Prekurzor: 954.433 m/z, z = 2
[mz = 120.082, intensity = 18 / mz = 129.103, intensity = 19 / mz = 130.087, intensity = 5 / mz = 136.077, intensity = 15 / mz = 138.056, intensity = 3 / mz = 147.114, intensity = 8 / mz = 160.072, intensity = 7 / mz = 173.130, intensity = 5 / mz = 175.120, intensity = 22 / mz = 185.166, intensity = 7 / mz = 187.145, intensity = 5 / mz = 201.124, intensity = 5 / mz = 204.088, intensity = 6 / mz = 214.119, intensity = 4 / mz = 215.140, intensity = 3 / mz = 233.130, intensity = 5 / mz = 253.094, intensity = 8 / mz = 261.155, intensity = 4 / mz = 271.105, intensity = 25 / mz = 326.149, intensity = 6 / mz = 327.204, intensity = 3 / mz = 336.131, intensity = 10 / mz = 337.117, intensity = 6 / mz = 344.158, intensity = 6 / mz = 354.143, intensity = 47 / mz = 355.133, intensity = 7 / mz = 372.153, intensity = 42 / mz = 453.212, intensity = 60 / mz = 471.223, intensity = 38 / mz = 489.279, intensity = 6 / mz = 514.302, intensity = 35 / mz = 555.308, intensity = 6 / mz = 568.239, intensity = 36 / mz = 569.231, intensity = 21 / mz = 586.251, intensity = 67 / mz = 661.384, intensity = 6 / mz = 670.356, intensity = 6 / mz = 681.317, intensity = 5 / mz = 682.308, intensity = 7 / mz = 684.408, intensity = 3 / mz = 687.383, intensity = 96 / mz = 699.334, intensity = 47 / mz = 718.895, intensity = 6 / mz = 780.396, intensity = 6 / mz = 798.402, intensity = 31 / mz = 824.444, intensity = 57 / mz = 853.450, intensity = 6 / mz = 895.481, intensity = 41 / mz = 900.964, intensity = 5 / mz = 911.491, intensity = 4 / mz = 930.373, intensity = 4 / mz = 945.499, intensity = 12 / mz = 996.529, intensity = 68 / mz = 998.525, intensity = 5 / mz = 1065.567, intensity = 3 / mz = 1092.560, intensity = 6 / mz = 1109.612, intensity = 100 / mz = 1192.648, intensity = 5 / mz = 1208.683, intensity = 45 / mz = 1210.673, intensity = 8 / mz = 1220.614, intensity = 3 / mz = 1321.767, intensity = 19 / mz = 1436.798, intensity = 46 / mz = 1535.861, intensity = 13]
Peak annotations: nothing assigned
Suggested sequence: unassigned

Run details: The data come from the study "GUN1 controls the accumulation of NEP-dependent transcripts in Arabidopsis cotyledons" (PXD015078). Sample from Arabidopsis thaliana. Sample conditions: strain: Col-0; genotype: wild type; material: seedlings (cotyledons); treatment: lincomycin; time: 6 days after sowing; extract: soluble protein fraction. Digestion of the proteins employed trypsin. Instrument used: Q Exactive.